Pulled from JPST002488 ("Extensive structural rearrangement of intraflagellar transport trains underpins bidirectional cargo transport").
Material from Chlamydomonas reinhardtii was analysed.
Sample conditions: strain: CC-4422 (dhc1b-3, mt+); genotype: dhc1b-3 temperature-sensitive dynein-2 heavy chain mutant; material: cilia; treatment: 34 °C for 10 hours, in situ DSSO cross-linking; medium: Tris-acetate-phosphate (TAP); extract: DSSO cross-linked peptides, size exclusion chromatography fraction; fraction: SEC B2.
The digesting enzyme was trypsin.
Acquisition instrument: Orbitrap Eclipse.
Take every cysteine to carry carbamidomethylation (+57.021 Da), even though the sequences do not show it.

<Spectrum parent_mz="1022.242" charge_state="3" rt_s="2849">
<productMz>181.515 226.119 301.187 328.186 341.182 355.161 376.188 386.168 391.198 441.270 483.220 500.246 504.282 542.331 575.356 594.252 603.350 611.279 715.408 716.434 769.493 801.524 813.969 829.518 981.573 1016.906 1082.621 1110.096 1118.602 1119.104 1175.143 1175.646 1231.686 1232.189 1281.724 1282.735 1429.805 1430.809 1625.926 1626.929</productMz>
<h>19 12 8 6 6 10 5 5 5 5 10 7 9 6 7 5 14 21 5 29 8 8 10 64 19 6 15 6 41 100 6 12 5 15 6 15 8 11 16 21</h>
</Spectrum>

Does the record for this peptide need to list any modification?
No reportable modification.

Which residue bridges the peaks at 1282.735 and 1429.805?
With a residue mass of 147.068, phenylalanine (F) matches the gap of 147.070.

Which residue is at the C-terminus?
Residue: lysine (K).

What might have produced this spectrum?
  KFDIVLIPQEQQPVFSITPDKVQLGPK (prob. 99%)

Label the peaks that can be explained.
[(226.119, "int PQ"), (301.187, "y3"), (328.186, "int DIV"), (341.182, "int PDK"), (355.161, "int PQE"), (376.188, "int FDI"), (386.168, "int QEQ"), (391.198, "b3"), (441.270, "int DIVL"), (483.220, "int PQEQ"), (504.282, "b4"), (542.331, "y5"), (575.356, "a5"), (603.350, "b5"), (611.279, "int PQEQQ"), (715.408, "y13 2+"), (716.434, "b6"), (769.493, "y7"), (801.524, "a7"), (829.518, "b7"), (981.573, "y9"), (1082.621, "y10"), (1110.096, "y20-NH3 2+"), (1118.602, "y20 2+"), (1119.104, "y20 2+ isotope"), (1175.143, "y21 2+"), (1175.646, "y21 2+ isotope"), (1231.686, "y22 2+"), (1232.189, "y22 2+ isotope"), (1282.735, "y12"), (1429.805, "y13"), (1430.809, "y13 isotope"), (1625.926, "y15"), (1626.929, "y15 isotope")]

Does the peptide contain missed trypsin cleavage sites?
Count: 2. Location: after K1 and K21.

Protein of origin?
Uncharacterized protein (CHLRE_01g025400v5, A0A2K3E6E5), residues 953 to 979.

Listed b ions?
b3, b4, b5, b6 and b7.